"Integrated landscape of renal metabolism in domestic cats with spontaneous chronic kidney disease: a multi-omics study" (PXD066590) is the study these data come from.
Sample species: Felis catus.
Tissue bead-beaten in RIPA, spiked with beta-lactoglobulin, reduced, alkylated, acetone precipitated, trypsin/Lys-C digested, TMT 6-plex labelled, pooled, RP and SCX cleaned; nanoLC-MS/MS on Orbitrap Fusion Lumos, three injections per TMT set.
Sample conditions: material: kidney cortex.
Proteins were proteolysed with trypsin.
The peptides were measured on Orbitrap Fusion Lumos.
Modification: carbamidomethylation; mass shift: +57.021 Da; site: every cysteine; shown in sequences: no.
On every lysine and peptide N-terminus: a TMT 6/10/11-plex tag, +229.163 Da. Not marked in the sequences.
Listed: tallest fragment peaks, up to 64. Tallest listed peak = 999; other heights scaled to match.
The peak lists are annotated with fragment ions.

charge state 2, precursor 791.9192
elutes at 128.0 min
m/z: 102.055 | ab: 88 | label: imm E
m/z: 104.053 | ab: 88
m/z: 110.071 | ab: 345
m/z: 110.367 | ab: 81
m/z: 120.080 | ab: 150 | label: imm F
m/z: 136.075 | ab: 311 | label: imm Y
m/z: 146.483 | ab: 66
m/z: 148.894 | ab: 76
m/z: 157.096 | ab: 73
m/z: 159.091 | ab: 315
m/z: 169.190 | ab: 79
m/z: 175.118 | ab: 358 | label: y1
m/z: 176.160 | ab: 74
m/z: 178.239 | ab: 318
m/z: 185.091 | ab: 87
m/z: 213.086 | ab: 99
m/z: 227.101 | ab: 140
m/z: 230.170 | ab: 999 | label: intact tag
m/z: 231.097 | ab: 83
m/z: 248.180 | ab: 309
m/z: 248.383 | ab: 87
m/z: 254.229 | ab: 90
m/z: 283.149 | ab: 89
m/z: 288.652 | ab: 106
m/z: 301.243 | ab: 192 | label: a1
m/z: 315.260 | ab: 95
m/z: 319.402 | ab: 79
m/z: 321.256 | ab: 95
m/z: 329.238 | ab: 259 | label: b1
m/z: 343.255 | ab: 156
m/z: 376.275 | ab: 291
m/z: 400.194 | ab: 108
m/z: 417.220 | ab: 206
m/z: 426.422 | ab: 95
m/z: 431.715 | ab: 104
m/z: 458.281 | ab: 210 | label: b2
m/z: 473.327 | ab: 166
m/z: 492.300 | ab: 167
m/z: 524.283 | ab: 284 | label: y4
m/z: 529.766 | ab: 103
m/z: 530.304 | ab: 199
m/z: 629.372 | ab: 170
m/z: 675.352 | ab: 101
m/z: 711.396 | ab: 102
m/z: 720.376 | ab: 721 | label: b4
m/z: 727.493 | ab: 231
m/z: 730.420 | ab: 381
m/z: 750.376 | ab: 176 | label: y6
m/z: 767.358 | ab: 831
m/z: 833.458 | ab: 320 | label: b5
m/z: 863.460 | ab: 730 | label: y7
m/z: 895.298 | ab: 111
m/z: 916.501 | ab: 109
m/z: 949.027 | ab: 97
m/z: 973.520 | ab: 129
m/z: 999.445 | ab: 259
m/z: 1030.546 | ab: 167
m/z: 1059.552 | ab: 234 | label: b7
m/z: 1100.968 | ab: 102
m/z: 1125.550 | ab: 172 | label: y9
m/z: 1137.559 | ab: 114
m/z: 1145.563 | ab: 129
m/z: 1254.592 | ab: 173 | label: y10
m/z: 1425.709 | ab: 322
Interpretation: VEFDLPEYSVR
Confidence: 0.99
Precursor mass error: -0.2 ppm
Matched intensity: 41%
Protein's organism: Felis catus
Precursor neutral mass: 1581.824 Da